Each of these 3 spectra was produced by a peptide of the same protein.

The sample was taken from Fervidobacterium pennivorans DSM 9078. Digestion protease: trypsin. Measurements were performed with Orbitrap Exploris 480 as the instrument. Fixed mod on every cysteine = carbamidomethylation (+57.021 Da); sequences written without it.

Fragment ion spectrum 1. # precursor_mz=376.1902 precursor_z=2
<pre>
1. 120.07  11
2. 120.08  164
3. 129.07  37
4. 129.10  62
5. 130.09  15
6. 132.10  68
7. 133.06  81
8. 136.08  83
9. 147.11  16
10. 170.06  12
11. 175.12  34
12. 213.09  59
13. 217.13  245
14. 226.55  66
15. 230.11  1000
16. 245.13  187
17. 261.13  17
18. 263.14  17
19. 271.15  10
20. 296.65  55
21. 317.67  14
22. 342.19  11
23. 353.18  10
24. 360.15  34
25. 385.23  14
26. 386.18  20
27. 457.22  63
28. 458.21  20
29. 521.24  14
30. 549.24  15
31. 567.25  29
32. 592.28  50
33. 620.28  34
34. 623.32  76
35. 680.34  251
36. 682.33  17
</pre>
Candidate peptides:
1) AGGRDYL (98%)
Assignments: y6 (680.34), imm. Y (136.08), y5 (623.32), y1 (132.10), b5 (457.22), a6 (592.28), b2 (129.07), b6 (620.28), int. GGRD (386.18), b4 (342.19), int. GGR (271.15)

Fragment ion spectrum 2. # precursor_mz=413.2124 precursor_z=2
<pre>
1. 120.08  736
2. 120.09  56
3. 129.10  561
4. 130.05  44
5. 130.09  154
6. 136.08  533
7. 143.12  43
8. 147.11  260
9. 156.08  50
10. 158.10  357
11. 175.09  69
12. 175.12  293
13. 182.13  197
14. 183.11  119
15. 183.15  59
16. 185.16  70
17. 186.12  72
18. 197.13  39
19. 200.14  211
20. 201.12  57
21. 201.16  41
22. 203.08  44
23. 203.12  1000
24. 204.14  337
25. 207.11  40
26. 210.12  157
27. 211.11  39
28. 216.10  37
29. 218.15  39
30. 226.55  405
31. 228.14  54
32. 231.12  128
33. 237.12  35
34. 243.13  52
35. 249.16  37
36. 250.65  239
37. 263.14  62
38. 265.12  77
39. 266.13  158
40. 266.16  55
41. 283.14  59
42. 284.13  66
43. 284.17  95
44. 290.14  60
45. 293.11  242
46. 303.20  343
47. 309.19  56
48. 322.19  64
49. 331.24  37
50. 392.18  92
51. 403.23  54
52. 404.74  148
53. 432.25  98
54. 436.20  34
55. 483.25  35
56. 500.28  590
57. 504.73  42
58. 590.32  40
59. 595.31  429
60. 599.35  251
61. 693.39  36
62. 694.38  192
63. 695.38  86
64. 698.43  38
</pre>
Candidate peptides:
1) MVYEVGK (99%)
Assignments: a2 (203.12), y1-H2O (129.10), imm. Y (136.08), y5 (595.31), y3 (303.20), y2 (204.14), y1 (147.11), y6 (694.38), y1-NH3 (130.09), b2 (231.12), y4 (432.25), int. VYE (392.18), y2-H2O (186.12)

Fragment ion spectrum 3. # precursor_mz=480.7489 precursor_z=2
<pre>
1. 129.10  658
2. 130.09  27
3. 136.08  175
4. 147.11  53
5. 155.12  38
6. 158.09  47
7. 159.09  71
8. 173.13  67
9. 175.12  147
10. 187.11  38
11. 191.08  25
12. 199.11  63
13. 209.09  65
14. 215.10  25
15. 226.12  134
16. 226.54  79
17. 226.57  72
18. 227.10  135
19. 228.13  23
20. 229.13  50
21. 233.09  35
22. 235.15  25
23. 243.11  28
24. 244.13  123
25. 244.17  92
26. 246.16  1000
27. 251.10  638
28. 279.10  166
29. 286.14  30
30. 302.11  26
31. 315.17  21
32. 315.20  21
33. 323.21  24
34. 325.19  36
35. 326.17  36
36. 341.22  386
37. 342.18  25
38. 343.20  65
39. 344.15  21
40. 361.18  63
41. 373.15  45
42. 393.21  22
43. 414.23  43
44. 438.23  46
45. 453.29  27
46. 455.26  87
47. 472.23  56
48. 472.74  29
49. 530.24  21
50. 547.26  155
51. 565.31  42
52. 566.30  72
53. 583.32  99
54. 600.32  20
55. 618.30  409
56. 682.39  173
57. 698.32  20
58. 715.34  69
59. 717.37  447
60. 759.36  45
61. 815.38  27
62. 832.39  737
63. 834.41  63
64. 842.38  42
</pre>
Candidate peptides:
1) KDVAWDAR (99%)
Assignments: y2 (246.16), y7 (832.39), y6 (717.37), y5 (618.30), y4 (547.26), y1 (175.12), b2-NH3 (227.10), b2-H2O (226.12), b2 (244.13), imm. W (159.09), b6 (715.34), b3 (343.20), y3 (361.18), b4-NH3^2 (199.11), y2-NH3 (229.13), y1-NH3 (158.09), int. AWD (373.15), b4 (414.23), int. DV-CO (187.11), b3-NH3 (326.17), b3-H2O (325.19), int. DVA (286.14), int. WD (302.11), int. DV (215.10), y3-NH3 (344.15), a3 (315.20), y4-NH3 (530.24), b6-NH3 (698.32), b5 (600.32)

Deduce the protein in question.
L-glutamate gamma-semialdehyde dehydrogenase (Ferpe_1995, H9UEV0).

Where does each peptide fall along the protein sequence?
MVYEVGK (127-133), KDVAWDAR (413-420), AGGRDYL (505-511).

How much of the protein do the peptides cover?
22 of 524 amino acid residues (4%).